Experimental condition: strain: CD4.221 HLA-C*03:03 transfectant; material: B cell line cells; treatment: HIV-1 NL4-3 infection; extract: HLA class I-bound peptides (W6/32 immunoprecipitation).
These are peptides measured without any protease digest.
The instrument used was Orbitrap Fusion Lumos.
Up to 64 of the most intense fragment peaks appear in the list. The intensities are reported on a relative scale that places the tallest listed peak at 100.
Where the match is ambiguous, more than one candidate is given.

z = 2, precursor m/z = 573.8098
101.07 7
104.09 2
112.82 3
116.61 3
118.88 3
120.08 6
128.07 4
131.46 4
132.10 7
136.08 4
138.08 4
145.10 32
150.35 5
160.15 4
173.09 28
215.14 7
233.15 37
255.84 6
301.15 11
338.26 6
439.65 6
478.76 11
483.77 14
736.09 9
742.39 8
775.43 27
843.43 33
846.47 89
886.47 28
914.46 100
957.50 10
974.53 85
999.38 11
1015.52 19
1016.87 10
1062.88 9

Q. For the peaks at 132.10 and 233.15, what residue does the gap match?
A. The separation is 101.05, consistent with threonine (T) at residue mass 101.05.

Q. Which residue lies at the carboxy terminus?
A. Leucine or isoleucine (L/I).

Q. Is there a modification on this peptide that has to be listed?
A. The answer is no.

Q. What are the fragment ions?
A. 132.10 = y1 | 233.15 = y2 | 775.43 = y7 | 846.47 = y8 | 974.53 = y9 | 173.09 = b2 | 301.15 = b3 | 742.39 = b7 | 843.43 = b8 | 914.46 = b9 | 1015.52 = b10 | 215.14 = y2-H2O | 957.50 = y9-NH3 | 478.76 = y9-H2O(2+) | 145.10 = a2 | 886.47 = a9 | 101.07 = imm. Q

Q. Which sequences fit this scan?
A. TAQAVRDTATL
Confidence: confident, 99%
Could also be: -